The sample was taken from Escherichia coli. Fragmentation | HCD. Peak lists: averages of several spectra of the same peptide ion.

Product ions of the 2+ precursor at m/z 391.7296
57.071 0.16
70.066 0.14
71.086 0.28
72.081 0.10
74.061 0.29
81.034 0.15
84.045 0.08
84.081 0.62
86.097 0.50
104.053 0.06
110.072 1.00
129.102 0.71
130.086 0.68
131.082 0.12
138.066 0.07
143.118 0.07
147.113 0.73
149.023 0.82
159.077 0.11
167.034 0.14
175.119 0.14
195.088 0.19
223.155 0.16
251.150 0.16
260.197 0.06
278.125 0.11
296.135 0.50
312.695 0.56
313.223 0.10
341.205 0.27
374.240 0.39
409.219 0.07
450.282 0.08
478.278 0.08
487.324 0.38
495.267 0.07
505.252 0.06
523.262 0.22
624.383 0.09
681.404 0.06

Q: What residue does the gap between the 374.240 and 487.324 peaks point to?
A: With a residue mass of 113.084, leucine or isoleucine (L/I) matches the gap of 113.084.

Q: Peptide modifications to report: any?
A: No reportable modification.

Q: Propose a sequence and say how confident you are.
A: TGHIGGIK
Est. probability: 0.99
Alternatives: n/a

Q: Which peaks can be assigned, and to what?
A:
* 74.061 = a1
* 84.081 = imm(K-NH3)
* 86.097 = imm(L/I)
* 110.072 = imm(H)
* 129.102 = y1-H2O
* 130.086 = y1-NH3
* 131.082 = a2
* 147.113 = y1
* 159.077 = b2
* 195.088 = int. GH
* 223.155 = int. HI-CO
* 251.150 = int. HI
* 260.197 = y2
* 278.125 = b3-H2O
* 296.135 = b3
* 312.695 = y6++
* 341.205 = y7++
* 374.240 = y4
* 409.219 = b4
* 487.324 = y5
* 495.267 = a6
* 505.252 = b6-H2O
* 523.262 = b6
* 624.383 = y6
* 681.404 = y7

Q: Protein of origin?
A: Large ribosomal subunit protein uL13 (rplM, P0AA10), residues 78 to 85.

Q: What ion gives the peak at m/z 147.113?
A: m/z: 147.113 | Ion: y1 | Description: the last residue (K), charge 1+

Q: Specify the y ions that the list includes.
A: y1, y2, y4, y5, y6 and y7.